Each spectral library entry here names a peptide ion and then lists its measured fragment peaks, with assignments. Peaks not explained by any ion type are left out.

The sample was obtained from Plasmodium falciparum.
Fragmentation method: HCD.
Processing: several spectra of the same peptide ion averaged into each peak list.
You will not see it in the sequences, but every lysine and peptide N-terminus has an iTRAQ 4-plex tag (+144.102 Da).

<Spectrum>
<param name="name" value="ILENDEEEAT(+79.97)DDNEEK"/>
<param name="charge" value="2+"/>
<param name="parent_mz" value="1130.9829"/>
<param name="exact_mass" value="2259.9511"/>
<mz>145.108 230.197 258.193 291.215 371.279 402.248 420.259 472.328 500.322 531.294 549.301 614.364 646.318 663.345 729.392 778.373 858.436 893.402 976.435 987.479 1047.472 1081.995 1116.519 1176.514 1187.548 1434.602</mz>
<h>793 246 607 1000 315 209 526 128 624 133 166 288 105 771 769 519 313 268 323 291 461 475 338 177 108 125</h>
<label>"whole tag" "a1" "b1" "y1" "b2" "y2-H2O" "y2" "a3" "b3" "y3-H2O" "y3" "b4" "y4-NH3" "y4" "b5" "y5" "b6" "y6" "y7-H3PO4" "b7" "y8-H3PO4" "precursor-H3PO4++" "b8" "y9-H3PO4" "b9" "y11-H3PO4"</label>
</Spectrum>
ID confidence: 99%

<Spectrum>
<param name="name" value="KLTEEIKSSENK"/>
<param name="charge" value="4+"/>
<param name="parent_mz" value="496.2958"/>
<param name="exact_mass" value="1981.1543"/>
<mz>145.109 209.157 265.699 291.216 307.219 316.224 380.745 405.258 425.608 445.265 490.786 491.795 492.044 534.303 547.328 602.845 611.850 621.334 667.365 676.372 708.364 726.894 727.398 783.436 889.527</mz>
<h>224 548 275 448 439 356 525 426 254 629 535 1000 399 144 476 195 455 223 192 726 431 279 312 233 197</h>
<label>"whole tag" "b1++" "b2++" "y1" "b3-H2O++" "b3++" "b4++" "y2" "b7+++" "b5++" "y6++" "precursor-H2O++++" "precursor-NH3++++" "y3" "y7++" "y8-H2O++" "y8++" "y4" "y9-H2O++" "y9++" "y5" "y10++" "y10++ isotope" "y11++" "b5"</label>
</Spectrum>
ID confidence: 99%